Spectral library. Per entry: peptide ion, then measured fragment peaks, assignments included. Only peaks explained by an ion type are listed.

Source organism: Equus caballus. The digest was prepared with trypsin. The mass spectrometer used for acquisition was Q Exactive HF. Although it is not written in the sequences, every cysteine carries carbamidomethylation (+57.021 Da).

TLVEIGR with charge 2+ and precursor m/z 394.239
Mz=158.09 | int=12 | label=y1-NH3
Mz=175.12 | int=23 | label=y1
Mz=187.14 | int=100 | label=a2
Mz=201.12 | int=5 | label=internal VE-CO
Mz=215.11 | int=4 | label=y2-NH3
Mz=215.14 | int=15 | label=b2
Mz=229.12 | int=10 | label=internal VE
Mz=232.14 | int=3 | label=y2
Mz=328.20 | int=2 | label=y3-NH3
Mz=345.22 | int=23 | label=y3
Mz=474.27 | int=23 | label=y4
Mz=573.34 | int=46 | label=y5
ID confidence: very high, 99%